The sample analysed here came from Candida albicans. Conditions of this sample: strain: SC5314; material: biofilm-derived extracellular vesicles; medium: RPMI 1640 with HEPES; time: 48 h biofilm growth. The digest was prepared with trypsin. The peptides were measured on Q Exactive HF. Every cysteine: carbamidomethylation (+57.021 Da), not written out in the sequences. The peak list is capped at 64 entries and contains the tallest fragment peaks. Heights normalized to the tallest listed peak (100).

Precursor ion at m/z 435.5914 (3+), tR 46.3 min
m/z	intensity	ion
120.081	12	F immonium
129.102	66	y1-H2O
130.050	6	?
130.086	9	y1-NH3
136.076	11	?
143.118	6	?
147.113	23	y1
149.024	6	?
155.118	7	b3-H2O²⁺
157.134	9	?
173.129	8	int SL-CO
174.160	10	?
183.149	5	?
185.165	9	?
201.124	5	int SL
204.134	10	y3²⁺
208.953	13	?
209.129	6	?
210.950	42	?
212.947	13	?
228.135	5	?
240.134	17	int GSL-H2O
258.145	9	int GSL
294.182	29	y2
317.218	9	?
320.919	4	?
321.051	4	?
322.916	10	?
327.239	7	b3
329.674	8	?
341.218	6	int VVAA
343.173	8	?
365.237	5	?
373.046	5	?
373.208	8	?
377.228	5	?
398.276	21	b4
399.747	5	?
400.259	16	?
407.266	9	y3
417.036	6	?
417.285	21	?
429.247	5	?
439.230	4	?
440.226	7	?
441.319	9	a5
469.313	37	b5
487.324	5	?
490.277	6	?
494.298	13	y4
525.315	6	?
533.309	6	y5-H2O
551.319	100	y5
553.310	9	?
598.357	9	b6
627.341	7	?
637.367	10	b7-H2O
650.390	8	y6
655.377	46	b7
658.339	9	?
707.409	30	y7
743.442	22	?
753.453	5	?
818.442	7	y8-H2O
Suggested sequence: KVVAAEGVGSLFK
Confidence in the match: confident, 99%
Other candidates: -
PTMs: none | Monoisotopic mass: 1303.7500 Da | Precursor error: +1.8 ppm | Protein match: ADP/ATP translocase (PET9, Q5A516) | Taxon: Candida albicans | Observed mass: 1303.752 Da | Order taken from the database: K1-V3